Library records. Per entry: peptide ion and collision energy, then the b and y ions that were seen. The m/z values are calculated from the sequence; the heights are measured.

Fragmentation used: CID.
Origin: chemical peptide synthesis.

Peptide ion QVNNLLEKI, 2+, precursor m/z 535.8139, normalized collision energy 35
- [228.134, 182] = b2
- [260.197, 846] = y2
- [308.207, 14] = y5(2+)
- [342.177, 77] = b3
- [365.229, 12] = y6(2+)
- [389.239, 780] = y3
- [422.250, 250] = y7(2+)
- [456.220, 165] = b4
- [470.267, 833] = b8(2+)
- [471.785, 63] = y8(2+)
- [502.324, 1000] = y4
- [569.304, 117] = b5
- [615.408, 246] = y5
- [682.388, 256] = b6
- [729.451, 349] = y6
- [811.431, 665] = b7
- [843.493, 895] = y7
- [939.526, 156] = b8
- [942.562, 24] = y8

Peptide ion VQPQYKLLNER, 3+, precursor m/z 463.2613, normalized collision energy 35
- [175.119, 2] = y1
- [228.134, 83] = b2
- [266.148, 1] = y4(2+)
- [304.162, 1] = y2
- [322.690, 2] = y5(2+)
- [325.187, 1] = b3
- [372.706, 1] = b6(2+)
- [386.737, 1] = y6(2+)
- [418.204, 3] = y3
- [429.248, 2] = b7(2+)
- [468.269, 1] = y7(2+)
- [531.289, 3] = y4
- [532.298, 3] = y8(2+)
- [542.811, 1] = b9(2+)
- [580.825, 1000] = y9(2+)
- [607.332, 2] = b10(2+)
- [616.309, 1] = b5
- [644.373, 6] = y5
- [644.854, 6] = y10(2+)
- [744.404, 1] = b6
- [772.468, 1] = y6
- [857.488, 1] = b7
- [935.531, 1] = y7
- [970.572, 1] = b8

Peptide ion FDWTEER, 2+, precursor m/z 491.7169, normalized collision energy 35
- [175.119, 197] = y1
- [263.103, 435] = b2
- [304.162, 154] = y2
- [360.669, 210] = y5(2+)
- [418.183, 106] = y6(2+)
- [433.204, 287] = y3
- [449.182, 267] = b3
- [534.252, 471] = y4
- [550.230, 120] = b4
- [679.272, 167] = b5
- [720.331, 1000] = y5
- [808.315, 106] = b6
- [835.358, 177] = y6

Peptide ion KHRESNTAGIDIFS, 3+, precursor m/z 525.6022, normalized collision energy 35
- [253.118, 83] = y2
- [266.161, 4] = b2
- [276.156, 2] = b4(2+)
- [319.672, 1] = b5(2+)
- [366.202, 6] = y3
- [376.694, 10] = b6(2+)
- [422.262, 5] = b3
- [427.217, 23] = b7(2+)
- [462.736, 24] = b8(2+)
- [481.229, 68] = y4
- [547.789, 55] = b10(2+)
- [551.305, 2] = b4
- [594.313, 7] = y5
- [605.302, 178] = b11(2+)
- [651.335, 8] = y6
- [655.323, 3] = y12(2+)
- [661.844, 1000] = b12(2+)
- [722.372, 24] = y7
- [723.852, 42] = y13(2+)
- [735.378, 662] = b13(2+)
- [752.380, 3] = b6
- [823.420, 5] = y8
- [853.427, 8] = b7
- [924.465, 1] = b8
- [937.463, 1] = y9
- [981.486, 2] = b9
- [1024.495, 1] = y10
- [1094.570, 1] = b10
- [1209.597, 1] = b11
- [1322.681, 1] = b12

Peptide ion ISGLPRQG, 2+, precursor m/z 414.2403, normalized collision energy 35
- [201.123, 164] = b2
- [204.098, 3] = y2
- [229.130, 14] = y4(2+)
- [258.145, 101] = b3
- [285.672, 2] = y5(2+)
- [314.182, 11] = y6(2+)
- [357.698, 30] = y7(2+)
- [360.199, 10] = y3
- [371.229, 404] = b4
- [376.724, 29] = b7(2+)
- [457.252, 1000] = y4
- [468.282, 6] = b5
- [570.336, 25] = y5
- [624.383, 10] = b6
- [627.357, 469] = y6
- [714.389, 153] = y7
- [752.441, 1] = b7

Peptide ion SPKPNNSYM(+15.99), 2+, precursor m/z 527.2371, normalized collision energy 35
- [166.053, 531] = y1
- [185.092, 63] = b2
- [313.187, 322] = b3
- [319.666, 2] = b6(2+)
- [329.117, 640] = y2
- [363.182, 33] = b7(2+)
- [410.240, 15] = b4
- [416.149, 180] = y3
- [444.714, 67] = b8(2+)
- [483.721, 70] = y8(2+)
- [638.326, 178] = b6
- [644.234, 9] = y5
- [725.358, 375] = b7
- [741.287, 347] = y6
- [869.382, 61] = y7
- [888.421, 1000] = b8
- [966.435, 2] = y8

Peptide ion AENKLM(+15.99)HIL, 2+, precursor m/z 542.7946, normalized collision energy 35
- [201.087, 74] = b2
- [245.186, 68] = y2
- [315.130, 29] = b3
- [352.176, 3] = b6(2+)
- [382.245, 100] = y3
- [385.733, 15] = y6(2+)
- [420.705, 363] = b7(2+)
- [442.755, 400] = y7(2+)
- [443.225, 400] = b4
- [477.247, 1000] = b8(2+)
- [507.276, 45] = y8(2+)
- [529.280, 61] = y4
- [556.309, 33] = b5
- [642.364, 80] = y5
- [703.344, 76] = b6
- [770.459, 28] = y6
- [840.403, 190] = b7
- [884.502, 70] = y7
- [953.487, 8] = b8
- [1013.545, 1] = y8

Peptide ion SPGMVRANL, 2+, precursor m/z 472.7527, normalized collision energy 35
- [185.092, 157] = b2
- [237.145, 2] = y4(2+)
- [242.114, 167] = b3
- [246.145, 32] = y2
- [317.182, 28] = y3
- [350.184, 17] = b7(2+)
- [352.200, 14] = y6(2+)
- [373.154, 271] = b4
- [380.710, 120] = y7(2+)
- [407.205, 443] = b8(2+)
- [429.237, 1000] = y8(2+)
- [473.283, 5] = y4
- [572.352, 897] = y5
- [628.324, 75] = b6
- [699.361, 87] = b7
- [703.392, 153] = y6
- [760.413, 710] = y7
- [813.404, 80] = b8
- [857.466, 47] = y8

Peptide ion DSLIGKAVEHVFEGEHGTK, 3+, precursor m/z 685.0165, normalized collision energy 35
- [203.066, 9] = b2
- [248.160, 19] = y2
- [286.145, 13] = y5(2+)
- [305.182, 43] = y3
- [316.150, 101] = b3
- [343.198, 13] = b7(2+)
- [379.177, 15] = y7(2+)
- [429.234, 98] = b4
- [442.241, 133] = y4
- [452.712, 18] = y8(2+)
- [457.253, 35] = b9(2+)
- [486.256, 39] = b5
- [502.246, 99] = y9(2+)
- [525.783, 676] = b10(2+)
- [570.775, 143] = y10(2+)
- [571.283, 218] = y5
- [575.317, 369] = b11(2+)
- [614.351, 181] = b6
- [628.305, 260] = y6
- [635.297, 155] = y11(2+)
- [648.851, 236] = b12(2+)
- [685.388, 5] = b7
- [713.372, 129] = b13(2+)
- [720.349, 179] = y13(2+)
- [757.348, 219] = y7
- [784.397, 232] = y14(2+)
- [784.456, 232] = b8
- [806.404, 145] = b15(2+)
- [812.908, 636] = y15(2+)
- [869.450, 601] = y16(2+)
- [874.934, 122] = b16(2+)
- [903.444, 31] = b17(2+)
- [904.416, 1000] = y8
- [913.499, 347] = b9
- [925.992, 51] = y17(2+)
- [953.968, 185] = b18(2+)
- [969.508, 50] = y18(2+)
- [1003.484, 201] = y9
- [1050.558, 90] = b10
- [1140.543, 49] = y10
- [1149.626, 15] = b11
- [1269.586, 15] = y11
- [1296.695, 16] = b12
- [1368.654, 6] = y12
- [1425.737, 5] = b13
- [1439.691, 2] = y13
- [1611.801, 1] = b15

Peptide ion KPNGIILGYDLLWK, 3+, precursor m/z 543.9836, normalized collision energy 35
- [167.100, 2] = y2(2+)
- [199.113, 26] = b4(2+)
- [223.642, 4] = y3(2+)
- [226.155, 11] = b2
- [280.184, 9] = y4(2+)
- [312.197, 76] = b6(2+)
- [333.192, 334] = y2
- [337.697, 21] = y5(2+)
- [340.198, 17] = b3
- [368.739, 504] = b7(2+)
- [397.219, 312] = b4
- [397.250, 312] = b8(2+)
- [419.229, 202] = y6(2+)
- [446.276, 222] = y3
- [447.740, 566] = y7(2+)
- [478.782, 187] = b9(2+)
- [504.282, 827] = y8(2+)
- [510.303, 253] = b5
- [536.295, 177] = b10(2+)
- [559.360, 123] = y4
- [560.824, 88] = y9(2+)
- [592.837, 125] = b11(2+)
- [617.366, 32] = y10(2+)
- [623.388, 1000] = b6
- [645.876, 18] = y11(2+)
- [649.379, 366] = b12(2+)
- [674.387, 390] = y5
- [702.898, 78] = y12(2+)
- [736.472, 379] = b7
- [742.419, 257] = b13(2+)
- [751.424, 27] = y13(2+)
- [793.493, 149] = b8
- [837.451, 400] = y6
- [894.472, 949] = y7
- [956.556, 14] = b9
- [1007.556, 107] = y8
- [1071.583, 14] = b10
- [1120.640, 4] = y9
- [1184.667, 7] = b11
- [1297.751, 1] = b12

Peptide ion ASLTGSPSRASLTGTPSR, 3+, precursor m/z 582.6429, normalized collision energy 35
- [175.119, 9] = y1
- [180.106, 1] = y3(2+)
- [230.629, 5] = y4(2+)
- [259.140, 6] = y5(2+)
- [262.151, 9] = y2
- [272.160, 33] = b3
- [309.664, 44] = y6(2+)
- [359.204, 119] = y3
- [366.206, 29] = y7(2+)
- [373.208, 164] = b4
- [409.722, 20] = y8(2+)
- [429.227, 9] = b9(2+)
- [430.230, 60] = b5
- [445.241, 10] = y9(2+)
- [460.251, 108] = y4
- [464.746, 53] = b10(2+)
- [508.262, 125] = b11(2+)
- [517.262, 576] = b6
- [517.273, 576] = y5
- [523.291, 27] = y10(2+)
- [564.804, 479] = b12(2+)
- [614.314, 14] = b7
- [615.328, 1000] = b13(2+)
- [615.333, 1000] = y12(2+)
- [618.321, 354] = y6
- [643.839, 84] = b14(2+)
- [658.849, 289] = y13(2+)
- [687.360, 778] = y14(2+)
- [694.362, 117] = b15(2+)
- [731.405, 61] = y7
- [737.884, 714] = y15(2+)
- [742.889, 28] = b16(2+)
- [786.405, 27] = b17(2+)
- [794.426, 131] = y16(2+)
- [818.437, 28] = y8
- [857.448, 11] = b9
- [889.474, 14] = y9
- [928.485, 17] = b10
- [1015.517, 50] = b11
- [1128.601, 24] = b12
- [1229.648, 1] = b13
- [1229.660, 1] = y12
- [1387.718, 1] = b15

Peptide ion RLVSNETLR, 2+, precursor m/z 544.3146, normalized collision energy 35
- [175.119, 360] = y1
- [228.650, 13] = b4(2+)
- [270.192, 41] = b2
- [288.203, 70] = y2
- [350.193, 10] = b6(2+)
- [360.188, 69] = y6(2+)
- [369.261, 202] = b3
- [389.251, 782] = y3
- [400.717, 61] = b7(2+)
- [409.722, 7] = y7(2+)
- [456.293, 63] = b4
- [457.259, 32] = b8(2+)
- [518.293, 207] = y4
- [570.336, 166] = b5
- [632.336, 80] = y5
- [699.378, 1000] = b6
- [719.368, 276] = y6
- [800.426, 531] = b7
- [818.437, 506] = y7
- [913.510, 868] = b8
- [931.521, 720] = y8

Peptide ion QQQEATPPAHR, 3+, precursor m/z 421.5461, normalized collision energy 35
- [175.119, 47] = y1
- [240.638, 67] = y4(2+)
- [257.124, 62] = b2
- [289.164, 1000] = y5(2+)
- [375.206, 234] = y7(2+)
- [385.183, 138] = b3
- [439.728, 506] = y8(2+)
- [480.268, 250] = y4
- [503.757, 32] = y9(2+)
- [514.226, 114] = b4
- [577.320, 149] = y5
- [686.310, 237] = b6